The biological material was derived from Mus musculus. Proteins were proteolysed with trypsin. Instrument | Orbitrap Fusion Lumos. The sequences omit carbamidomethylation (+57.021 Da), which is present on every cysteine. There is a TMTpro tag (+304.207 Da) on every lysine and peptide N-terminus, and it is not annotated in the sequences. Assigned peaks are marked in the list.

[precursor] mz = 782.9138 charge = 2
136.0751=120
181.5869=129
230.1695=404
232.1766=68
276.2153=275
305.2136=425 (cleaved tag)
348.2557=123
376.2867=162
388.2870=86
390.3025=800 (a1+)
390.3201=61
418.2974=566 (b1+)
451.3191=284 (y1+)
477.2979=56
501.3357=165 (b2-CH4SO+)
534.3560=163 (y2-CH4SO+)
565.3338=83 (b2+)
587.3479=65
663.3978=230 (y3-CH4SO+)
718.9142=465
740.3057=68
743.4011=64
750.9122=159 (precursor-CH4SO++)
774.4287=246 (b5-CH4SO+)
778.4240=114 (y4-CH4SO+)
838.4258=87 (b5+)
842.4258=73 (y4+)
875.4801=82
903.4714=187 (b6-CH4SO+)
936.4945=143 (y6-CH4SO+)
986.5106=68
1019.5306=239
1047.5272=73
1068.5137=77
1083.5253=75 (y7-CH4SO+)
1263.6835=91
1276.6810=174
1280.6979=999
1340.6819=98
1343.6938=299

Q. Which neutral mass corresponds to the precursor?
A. The neutral mass is 1563.813 Da, from (m/z − 1.00728) × 2.

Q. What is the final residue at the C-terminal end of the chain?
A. K (lysine).

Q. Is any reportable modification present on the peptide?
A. Yes, the peptide carries oxidation on M2 and oxidation on M7.

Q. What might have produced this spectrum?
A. IM(ox)GTDEM(ox)K
How sure: secure
Lower-ranked matches: none

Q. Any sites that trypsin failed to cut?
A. Missed cleavages: none.

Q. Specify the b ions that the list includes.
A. b1, b2 and b5.